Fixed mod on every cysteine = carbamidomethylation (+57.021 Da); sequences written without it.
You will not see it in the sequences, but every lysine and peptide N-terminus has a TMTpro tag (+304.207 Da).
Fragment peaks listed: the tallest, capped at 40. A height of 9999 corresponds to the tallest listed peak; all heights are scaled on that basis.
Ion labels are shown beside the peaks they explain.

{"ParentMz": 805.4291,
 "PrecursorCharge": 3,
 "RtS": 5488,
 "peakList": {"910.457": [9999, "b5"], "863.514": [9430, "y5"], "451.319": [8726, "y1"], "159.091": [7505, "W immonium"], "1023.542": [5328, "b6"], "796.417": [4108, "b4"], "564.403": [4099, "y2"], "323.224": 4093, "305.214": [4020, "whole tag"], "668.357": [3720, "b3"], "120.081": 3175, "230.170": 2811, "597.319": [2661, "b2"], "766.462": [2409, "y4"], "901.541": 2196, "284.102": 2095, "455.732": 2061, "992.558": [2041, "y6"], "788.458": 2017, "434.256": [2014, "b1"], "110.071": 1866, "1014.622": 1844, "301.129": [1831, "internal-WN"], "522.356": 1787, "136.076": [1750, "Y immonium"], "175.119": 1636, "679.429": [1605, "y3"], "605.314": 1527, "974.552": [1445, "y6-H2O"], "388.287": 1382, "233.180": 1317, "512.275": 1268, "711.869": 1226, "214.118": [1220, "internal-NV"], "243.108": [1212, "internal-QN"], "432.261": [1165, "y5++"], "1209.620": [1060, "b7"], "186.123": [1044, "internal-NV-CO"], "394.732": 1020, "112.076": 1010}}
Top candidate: EYAQNIWNVEPSDLK
Probability: 99%
Other contenders: none close
PTMs: only the fixed ones | Chemical formula: C97[13C]14H170N22[15N]4O33 | Error: -5.0 ppm | Share of listed intensity explained: 70% | Backbone bonds with an ion: 13 of 14 | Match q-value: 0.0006 | Source protein: Glycogen phosphorylase, liver form (PYGL, P06737) | Position in protein: 820-834 | Organism: Homo sapiens

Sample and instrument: Source organism: Homo sapiens. Cleaved with trypsin. The fragmentation method was HCD, and the measurements were made on Orbitrap Exploris 480.